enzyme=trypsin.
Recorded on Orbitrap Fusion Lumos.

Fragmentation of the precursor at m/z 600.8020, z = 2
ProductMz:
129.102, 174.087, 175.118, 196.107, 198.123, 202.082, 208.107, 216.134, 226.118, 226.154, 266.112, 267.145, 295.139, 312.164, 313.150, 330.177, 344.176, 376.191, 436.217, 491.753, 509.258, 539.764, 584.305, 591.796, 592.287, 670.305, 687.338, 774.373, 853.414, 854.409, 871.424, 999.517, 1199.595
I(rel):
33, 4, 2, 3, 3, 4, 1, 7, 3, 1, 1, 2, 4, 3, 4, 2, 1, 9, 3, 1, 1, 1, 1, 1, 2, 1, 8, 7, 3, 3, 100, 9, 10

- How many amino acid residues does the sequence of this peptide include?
  11 residues in total.

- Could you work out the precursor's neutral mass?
  Take the m/z, subtract 1.00728, multiply what remains by 2, and you get 1199.589 Da.

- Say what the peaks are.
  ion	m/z
y1	175.12
y3	376.19
y6	687.34
y6++	344.18
y7	774.37
y8	871.42
y8++	436.22
y9	999.52
b2	202.08
b3	330.18
y8-H2O	853.41
y9-NH3++	491.75
b3-H2O	312.16
b3-NH3	313.15
a2	174.09
precursor-H2O++	591.80
precursor-NH3++	592.29
int SK-H2O	198.12
int SK	216.13
int KP	226.15

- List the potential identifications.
  NSKPSPVDSNR, 99%

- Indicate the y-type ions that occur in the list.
  y1, y3, y6, y7, y8 and y9.

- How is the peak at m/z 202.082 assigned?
  m/z 202.082 corresponds to b2, i.e. the first 2 residues (NS), charge 1+.

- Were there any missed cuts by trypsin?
  None present.